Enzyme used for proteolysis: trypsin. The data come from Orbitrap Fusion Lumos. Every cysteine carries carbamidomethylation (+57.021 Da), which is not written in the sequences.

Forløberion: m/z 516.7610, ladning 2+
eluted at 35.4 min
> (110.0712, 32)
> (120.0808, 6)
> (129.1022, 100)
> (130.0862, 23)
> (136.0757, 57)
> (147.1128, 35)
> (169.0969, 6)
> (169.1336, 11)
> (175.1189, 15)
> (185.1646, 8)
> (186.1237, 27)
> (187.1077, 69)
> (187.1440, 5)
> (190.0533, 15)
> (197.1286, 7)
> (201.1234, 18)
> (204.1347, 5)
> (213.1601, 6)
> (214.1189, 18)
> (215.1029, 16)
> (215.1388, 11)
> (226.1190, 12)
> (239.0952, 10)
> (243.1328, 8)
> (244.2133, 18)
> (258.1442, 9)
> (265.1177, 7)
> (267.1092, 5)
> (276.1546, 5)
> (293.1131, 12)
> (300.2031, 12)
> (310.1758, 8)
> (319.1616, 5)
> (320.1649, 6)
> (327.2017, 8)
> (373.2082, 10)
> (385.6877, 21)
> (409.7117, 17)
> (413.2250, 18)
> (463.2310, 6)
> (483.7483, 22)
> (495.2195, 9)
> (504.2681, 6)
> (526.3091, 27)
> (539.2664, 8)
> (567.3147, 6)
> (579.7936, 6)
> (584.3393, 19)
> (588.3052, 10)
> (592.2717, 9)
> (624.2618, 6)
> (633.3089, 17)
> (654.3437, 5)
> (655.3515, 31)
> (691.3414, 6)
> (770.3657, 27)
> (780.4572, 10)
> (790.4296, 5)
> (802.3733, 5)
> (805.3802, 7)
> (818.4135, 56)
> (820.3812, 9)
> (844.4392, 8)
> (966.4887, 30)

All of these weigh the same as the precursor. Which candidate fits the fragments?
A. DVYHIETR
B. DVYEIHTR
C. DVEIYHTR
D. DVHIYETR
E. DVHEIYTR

B fits best. Compare the matched b and y ions: 5 for A, 7 for B, 5 for C, 4 for D and 4 for E.

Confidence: 99%
Fragment matches:
* 187.1077 = a2
* 136.0757 = Y immonium
* 818.4135 = y6
* 110.0712 = H immonium
* 655.3515 = y5
* 526.3091 = y4
* 413.2250 = y3
* 409.7117 = y6 2+
* 215.1029 = b2
* 175.1189 = y1
Likely also present: KNVLEPVHEEVEK/3 at m/z 517.28, with y1 147.1128, y2 276.1546, y4 504.2681, b5 584.3393, y5 633.3089, y6 770.3657, b7 780.4572, y8 966.4887